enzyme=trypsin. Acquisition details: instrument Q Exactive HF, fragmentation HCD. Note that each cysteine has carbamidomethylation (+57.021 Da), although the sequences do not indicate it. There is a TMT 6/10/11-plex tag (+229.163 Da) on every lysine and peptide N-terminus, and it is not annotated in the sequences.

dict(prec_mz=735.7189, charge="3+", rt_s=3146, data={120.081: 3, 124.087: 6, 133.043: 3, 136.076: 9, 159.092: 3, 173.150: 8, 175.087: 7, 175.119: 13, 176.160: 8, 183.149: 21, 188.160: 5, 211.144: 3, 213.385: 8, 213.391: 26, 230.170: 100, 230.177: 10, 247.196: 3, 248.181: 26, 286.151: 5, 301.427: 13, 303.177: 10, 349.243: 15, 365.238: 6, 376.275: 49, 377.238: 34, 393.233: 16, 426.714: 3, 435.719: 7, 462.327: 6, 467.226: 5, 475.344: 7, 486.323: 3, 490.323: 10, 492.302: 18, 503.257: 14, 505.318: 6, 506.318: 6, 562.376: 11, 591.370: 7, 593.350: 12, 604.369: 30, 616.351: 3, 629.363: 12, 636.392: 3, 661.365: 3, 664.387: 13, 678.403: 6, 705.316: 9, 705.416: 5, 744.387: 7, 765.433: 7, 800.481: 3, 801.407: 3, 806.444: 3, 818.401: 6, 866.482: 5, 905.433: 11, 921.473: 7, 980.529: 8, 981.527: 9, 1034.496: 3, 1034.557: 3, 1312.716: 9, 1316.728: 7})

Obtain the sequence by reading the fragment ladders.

A precursor at m/z 735.7189 with charge 3+ means a neutral mass of 2204.135 Da.

y ions read from the C-terminal end; the starting point is water plus a proton (19.018):
y1 376.275: +357.257 = K(+229.16)
y2 475.344: +99.069 = V
y3 562.376: +87.032 = S
y5 806.444: +244.068 = a mass that would fit D + E
y6 921.473: +115.029 = D
y7 1034.557: +113.084 = L/I
Delta (MH+ - last y): 1170.59 = a stretch that the mass alone does not identify

b ions, from the N-terminus, starting at a proton (1.007):
b1 393.233: +392.226 = Y with the terminal +229.16
b2 492.302: +99.069 = V
b3 629.363: +137.061 = H
b4 744.387: +115.024 = tentatively D
b5 801.407: +57.020 = G

Across the two ladders, b 801.407 to the complement of y 1034.557: 370.19 = a stretch that the mass alone does not identify

Sequence with mass gaps: YVH<gap 115.024>G<gap 370.19>LD<gap 244.068>SVK. L stands for leucine or isoleucine, which have the same mass.

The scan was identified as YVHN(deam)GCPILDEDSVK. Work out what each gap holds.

115.024 = N(deam) (calculated 115.027)
370.19 = C(cam)PI (calculated 370.167)
244.068 = ED (calculated 244.070)
Total: 2204.119 Da calculated, 2204.135 Da from the precursor.

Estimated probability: 0.99
Ions assigned: {"376.275": "y1", "475.344": "y2", "562.376": "y3", "806.444": "y5", "921.473": "y6", "1034.557": "y7", "393.233": "b1", "492.302": "b2", "629.363": "b3", "744.387": "b4", "801.407": "b5", "365.238": "a1", "133.043": "imm(C(cam))", "136.076": "imm(Y)", "230.170": "whole tag"}